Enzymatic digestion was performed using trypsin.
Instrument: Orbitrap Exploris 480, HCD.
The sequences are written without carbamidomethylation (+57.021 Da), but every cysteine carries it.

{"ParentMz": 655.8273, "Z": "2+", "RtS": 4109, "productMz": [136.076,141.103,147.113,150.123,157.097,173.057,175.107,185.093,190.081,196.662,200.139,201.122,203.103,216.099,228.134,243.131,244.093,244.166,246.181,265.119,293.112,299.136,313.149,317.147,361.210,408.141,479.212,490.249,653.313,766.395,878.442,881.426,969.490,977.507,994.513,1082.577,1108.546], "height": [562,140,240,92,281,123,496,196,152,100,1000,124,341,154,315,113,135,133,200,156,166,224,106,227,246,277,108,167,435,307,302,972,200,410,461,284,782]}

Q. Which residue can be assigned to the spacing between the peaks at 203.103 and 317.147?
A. Spacing 114.044 -> asparagine (N), residue mass 114.043.

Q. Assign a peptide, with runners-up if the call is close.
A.
- TTNIDIYEDVK - very high

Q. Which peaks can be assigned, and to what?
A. Imm-Y 136.076, y1 147.113, a2 175.107, b2-H2O 185.093, int(NI-CO) 200.139, b2 203.103, int(TN) 216.099, int(NI) 228.134, y2 246.181, int(YE-CO) 265.119, int(YE) 293.112, b3-H2O 299.136, b3 317.147, y3 361.210, int(YED) 408.141, y4 490.249, y5 653.313, y6 766.395, y7 881.426, y8 994.513, y9 1108.546

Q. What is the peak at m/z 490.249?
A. For m/z 490.249, the assignment is y4: the last 4 residues (EDVK), charge 1+.

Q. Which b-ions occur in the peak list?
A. b2 and b3.